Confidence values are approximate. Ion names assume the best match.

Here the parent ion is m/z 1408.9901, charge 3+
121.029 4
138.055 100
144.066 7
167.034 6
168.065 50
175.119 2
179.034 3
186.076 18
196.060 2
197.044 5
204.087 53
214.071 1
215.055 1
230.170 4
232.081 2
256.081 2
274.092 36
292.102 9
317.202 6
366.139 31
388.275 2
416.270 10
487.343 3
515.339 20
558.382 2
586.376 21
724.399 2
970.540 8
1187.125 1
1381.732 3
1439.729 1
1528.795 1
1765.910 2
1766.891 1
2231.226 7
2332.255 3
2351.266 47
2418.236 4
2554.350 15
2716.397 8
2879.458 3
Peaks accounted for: 175.119 = y1 | 724.399 = y6 | 317.202 = b1 | 416.270 = b2 | 515.339 = b3 | 586.376 = b4 | 970.540 = b8 | 388.275 = a2 | 487.343 = a3 | 558.382 = a4 | 138.055 = ox HexNAc fragment | 144.066 = ox HexNAc fragment | 168.065 = ox HexNAc-2H2O | 186.076 = ox HexNAc-H2O | 204.087 = ox HexNAc | 366.139 = ox HexHexNAc | 1439.729 = Y4^2 | 2351.266 = Y1 | 2554.350 = Y2 | 2716.397 = Y3 | 230.170 = intact tag
Sequences that fit:
* [TMT6plex]-SVVAPATDGGLNLTSTFLR, glycosylated (about 2077 Da of glycan, composition uncertain), 90%
Neutral mass: 4223.948 Da

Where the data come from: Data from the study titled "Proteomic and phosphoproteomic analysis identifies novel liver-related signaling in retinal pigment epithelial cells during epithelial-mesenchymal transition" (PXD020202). Source organism: Homo sapiens. The sample: strain: hiPSC-derived retinal pigment epithelium (from IMR-90 fibroblast iPSCs); material: cells. Proteins were cut into peptides with trypsin. The mass spectrometer used for acquisition was Q Exactive. Peaks come from MaxQuant's processed lists, in which most multiply charged fragments are given as 1+.